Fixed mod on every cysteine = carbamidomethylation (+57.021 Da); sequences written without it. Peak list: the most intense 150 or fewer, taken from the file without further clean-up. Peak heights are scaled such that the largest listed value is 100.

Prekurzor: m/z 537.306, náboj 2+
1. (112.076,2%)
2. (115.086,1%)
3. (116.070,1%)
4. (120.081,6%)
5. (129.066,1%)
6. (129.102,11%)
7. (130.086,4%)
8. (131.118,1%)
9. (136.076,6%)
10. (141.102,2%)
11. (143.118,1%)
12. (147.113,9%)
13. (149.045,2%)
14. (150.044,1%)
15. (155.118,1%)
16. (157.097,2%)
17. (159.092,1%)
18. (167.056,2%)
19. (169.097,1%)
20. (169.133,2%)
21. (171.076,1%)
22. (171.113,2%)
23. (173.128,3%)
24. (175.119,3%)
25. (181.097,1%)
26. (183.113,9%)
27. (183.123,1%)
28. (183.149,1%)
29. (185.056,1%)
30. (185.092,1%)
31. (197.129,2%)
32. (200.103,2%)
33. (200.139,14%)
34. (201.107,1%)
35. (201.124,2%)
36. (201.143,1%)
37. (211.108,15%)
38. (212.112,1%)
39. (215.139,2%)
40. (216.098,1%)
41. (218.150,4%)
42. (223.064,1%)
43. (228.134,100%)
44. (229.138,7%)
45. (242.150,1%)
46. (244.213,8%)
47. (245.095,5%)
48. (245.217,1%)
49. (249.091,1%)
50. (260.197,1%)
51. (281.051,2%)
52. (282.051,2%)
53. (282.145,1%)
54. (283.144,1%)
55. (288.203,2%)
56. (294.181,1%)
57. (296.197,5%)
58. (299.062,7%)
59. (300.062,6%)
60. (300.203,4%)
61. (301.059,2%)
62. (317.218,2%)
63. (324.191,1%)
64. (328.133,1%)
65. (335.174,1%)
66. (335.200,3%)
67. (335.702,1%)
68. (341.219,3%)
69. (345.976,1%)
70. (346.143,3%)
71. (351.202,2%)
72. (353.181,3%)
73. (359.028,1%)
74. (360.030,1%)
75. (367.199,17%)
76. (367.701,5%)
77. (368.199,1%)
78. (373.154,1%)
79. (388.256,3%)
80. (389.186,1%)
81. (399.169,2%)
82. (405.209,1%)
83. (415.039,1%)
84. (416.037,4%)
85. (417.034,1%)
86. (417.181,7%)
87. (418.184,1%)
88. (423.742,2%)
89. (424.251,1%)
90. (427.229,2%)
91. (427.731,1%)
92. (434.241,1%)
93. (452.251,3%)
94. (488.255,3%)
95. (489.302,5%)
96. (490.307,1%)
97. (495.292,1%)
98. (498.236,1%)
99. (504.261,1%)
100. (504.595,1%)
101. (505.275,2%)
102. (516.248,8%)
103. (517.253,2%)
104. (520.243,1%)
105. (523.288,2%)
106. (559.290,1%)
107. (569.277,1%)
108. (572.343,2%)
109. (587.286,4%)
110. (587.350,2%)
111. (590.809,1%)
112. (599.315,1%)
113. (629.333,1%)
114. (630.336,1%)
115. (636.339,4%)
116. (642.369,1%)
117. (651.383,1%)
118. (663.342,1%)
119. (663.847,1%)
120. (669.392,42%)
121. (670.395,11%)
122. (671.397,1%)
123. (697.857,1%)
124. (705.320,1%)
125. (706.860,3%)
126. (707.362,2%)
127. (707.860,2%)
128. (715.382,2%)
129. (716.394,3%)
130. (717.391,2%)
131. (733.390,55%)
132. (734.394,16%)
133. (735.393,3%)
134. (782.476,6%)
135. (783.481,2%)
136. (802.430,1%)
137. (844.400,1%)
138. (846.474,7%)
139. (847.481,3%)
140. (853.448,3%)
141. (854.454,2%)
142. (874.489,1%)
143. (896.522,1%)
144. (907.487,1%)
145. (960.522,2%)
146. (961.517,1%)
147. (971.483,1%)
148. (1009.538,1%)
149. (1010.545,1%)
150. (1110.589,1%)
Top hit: LNIPM[+15.9949]TAVAK
Confidence: secure
Modified residues: oxidation on M5; Molecular formula: C47H84N12O14S; Intensity explained: 69%; Bonds covered: 9 of 9; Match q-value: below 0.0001; From protein: NAD(FAD)-dependent dehydrogenase, putative (EHI_099700, C4M6H3); Location: 461-470; Organism: Entamoeba histolytica; Observed mass: 1072.597 Da
Annotation:
147.113	y1
218.150	y2
317.218	y3
388.256	y4
489.302	y5
636.339	y6
733.390	y7
367.199	y7++
846.474	y8
423.742	y8++
960.522	y9
228.134	b2
341.219	b3
129.102	y1-H2O
130.086	y1-NH3
201.124	y2-NH3
572.343	y6-CH4SO
669.392	y7-CH4SO
715.382	y7-H2O
335.200	y7-CH4SO++
782.476	y8-CH4SO
896.522	y9-CH4SO
211.108	b2-NH3
324.191	b3-NH3
200.139	a2
143.118	int. AV-CO
171.113	int. AV
242.150	int. AVA
245.095	int. PM[+15.9949]
249.091	int. M[+15.9949]T
328.133	int. PM[+15.9949]T-H2O
346.143	int. PM[+15.9949]T
417.181	int. PM[+15.9949]TA
516.248	int. PM[+15.9949]TAV
587.286	int. PM[+15.9949]TAVA
201.143	a2 isotope
212.112	b2-NH3 isotope
229.138	b2 isotope
335.702	y7-CH4SO++ isotope
367.701	y7++ isotope
368.199	y7++ 2nd isotope
418.184	int. PM[+15.9949]TA isotope
490.307	y5 isotope
517.253	int. PM[+15.9949]TAV isotope
670.395	y7-CH4SO isotope
671.397	y7-CH4SO 2nd isotope
734.394	y7 isotope
735.393	y7 2nd isotope
783.481	y8-CH4SO isotope
847.481	y8 isotope
961.517	y9 isotope

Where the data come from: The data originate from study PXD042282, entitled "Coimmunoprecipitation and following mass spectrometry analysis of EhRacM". The origin of the sample is Entamoeba histolytica HM-1:IMSS. Experimental condition: strain: HM-1:IMSS; material: trophozoites; genotype: HA-EhRacM overexpression; treatment: DSP crosslinking; medium: BIS medium; extract: anti-HA co-immunoprecipitation eluate. The peptides come from proteins digested with trypsin. Acquired on Orbitrap Fusion Lumos.